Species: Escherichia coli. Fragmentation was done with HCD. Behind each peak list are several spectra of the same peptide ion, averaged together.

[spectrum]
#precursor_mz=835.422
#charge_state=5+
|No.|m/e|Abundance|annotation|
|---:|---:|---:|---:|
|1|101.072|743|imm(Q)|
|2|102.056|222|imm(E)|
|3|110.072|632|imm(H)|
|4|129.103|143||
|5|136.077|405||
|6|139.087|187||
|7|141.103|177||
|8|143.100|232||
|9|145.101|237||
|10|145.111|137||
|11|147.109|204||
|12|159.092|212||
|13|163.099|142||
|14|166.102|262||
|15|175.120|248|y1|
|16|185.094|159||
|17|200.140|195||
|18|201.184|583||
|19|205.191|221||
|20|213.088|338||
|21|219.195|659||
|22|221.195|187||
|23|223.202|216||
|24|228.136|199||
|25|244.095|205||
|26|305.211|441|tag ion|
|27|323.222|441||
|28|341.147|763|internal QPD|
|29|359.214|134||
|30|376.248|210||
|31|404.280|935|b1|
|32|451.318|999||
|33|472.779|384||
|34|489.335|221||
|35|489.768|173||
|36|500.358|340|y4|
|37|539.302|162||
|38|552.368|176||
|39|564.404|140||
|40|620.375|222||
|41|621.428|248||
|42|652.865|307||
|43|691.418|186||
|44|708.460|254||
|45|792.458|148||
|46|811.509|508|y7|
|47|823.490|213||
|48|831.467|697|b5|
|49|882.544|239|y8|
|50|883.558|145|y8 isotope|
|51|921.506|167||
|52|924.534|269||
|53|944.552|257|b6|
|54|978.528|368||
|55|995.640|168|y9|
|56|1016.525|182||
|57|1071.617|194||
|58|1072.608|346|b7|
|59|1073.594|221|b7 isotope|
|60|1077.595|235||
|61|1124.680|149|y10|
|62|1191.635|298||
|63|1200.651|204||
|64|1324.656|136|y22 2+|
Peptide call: [iTRAQ8plex]-VQQGNLQPDQIDEEMLNQHVC[Carbamidomethyl]MHELAPVDLVIR, probability 90%
PTMs: an iTRAQ 8-plex tag on the N-terminus and carbamidomethylation on C21
Calculated monoisotopic mass: 4172.0760 Da
Explained intensity: 38%
Species: Escherichia coli